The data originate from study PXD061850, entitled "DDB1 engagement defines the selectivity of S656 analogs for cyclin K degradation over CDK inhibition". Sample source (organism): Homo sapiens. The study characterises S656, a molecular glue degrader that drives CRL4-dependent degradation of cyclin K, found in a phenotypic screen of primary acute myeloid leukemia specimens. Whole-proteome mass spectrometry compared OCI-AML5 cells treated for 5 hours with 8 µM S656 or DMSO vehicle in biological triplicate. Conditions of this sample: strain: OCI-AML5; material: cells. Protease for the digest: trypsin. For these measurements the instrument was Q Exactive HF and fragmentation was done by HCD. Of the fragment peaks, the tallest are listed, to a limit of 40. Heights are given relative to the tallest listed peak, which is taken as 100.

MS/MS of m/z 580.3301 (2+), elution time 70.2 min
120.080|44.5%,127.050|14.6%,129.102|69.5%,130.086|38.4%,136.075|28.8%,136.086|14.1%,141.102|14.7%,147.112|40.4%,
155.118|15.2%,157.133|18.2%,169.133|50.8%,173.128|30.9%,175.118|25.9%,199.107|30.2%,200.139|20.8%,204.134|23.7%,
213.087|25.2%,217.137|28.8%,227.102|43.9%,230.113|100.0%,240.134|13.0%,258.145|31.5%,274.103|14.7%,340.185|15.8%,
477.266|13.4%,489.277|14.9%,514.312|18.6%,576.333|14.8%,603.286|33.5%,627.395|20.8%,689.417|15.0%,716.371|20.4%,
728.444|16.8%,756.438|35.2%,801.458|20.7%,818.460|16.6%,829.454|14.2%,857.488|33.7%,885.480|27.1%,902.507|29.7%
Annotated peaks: y1 +K 147.11, b4 514.31, b5 +I 627.40, b6 +E 756.44, b7 +E 885.48, y1-H2O 129.10, y1-NH3 130.09, y2-NH3 258.15, a6 728.44, a7 857.49, immonium F 120.08
Putative peptide: [Delta:H(2)C(2)]-RAFLIEEQK, weak, 40%; alternatively none of these, weak, 60%
Observed mass: 1158.646 Da